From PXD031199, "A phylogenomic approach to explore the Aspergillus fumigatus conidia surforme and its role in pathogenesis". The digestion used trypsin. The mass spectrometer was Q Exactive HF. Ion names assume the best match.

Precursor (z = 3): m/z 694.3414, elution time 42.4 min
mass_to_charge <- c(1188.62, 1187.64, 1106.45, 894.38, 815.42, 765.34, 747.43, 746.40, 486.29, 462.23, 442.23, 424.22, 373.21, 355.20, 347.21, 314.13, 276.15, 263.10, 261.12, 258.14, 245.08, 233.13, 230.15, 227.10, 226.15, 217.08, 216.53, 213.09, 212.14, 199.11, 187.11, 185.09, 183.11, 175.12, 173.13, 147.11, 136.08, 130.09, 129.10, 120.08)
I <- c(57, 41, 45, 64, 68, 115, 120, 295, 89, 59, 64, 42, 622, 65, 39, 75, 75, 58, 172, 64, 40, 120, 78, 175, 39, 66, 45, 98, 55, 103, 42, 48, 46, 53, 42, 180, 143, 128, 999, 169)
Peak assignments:
y_1: 147.11
y_2: 276.15
y_3: 373.21
y_3^2: 187.11
y_4: 486.29
y_6: 746.40
b_3: 347.21
b_4: 462.23
b_7: 765.34
b_8: 894.38
b_10: 1106.45
y_1-H2O: 129.10
y_1-NH3: 130.09
y_2-H2O: 258.14
y_3-H2O: 355.20
b_2-NH3: 183.11
internal PD-CO: 185.09
internal EP-CO: 199.11
internal TK-H2O: 212.14
internal PD: 213.09
internal DT: 217.08
internal KP: 226.15
internal EP: 227.10
internal TK: 230.15
internal PY-CO: 233.13
internal DE: 245.08
internal PY: 261.12
internal FD: 263.10
internal PDT: 314.13
internal PDTK: 442.23
immonium F: 120.08
immonium Y: 136.08
Best match: KAFDTSDEPDTKPYLPEK [0.99]
Mods: none
Error: +1.1 ppm
Intensity explained: 90%
Backbone bonds with an ion: 10 of 17
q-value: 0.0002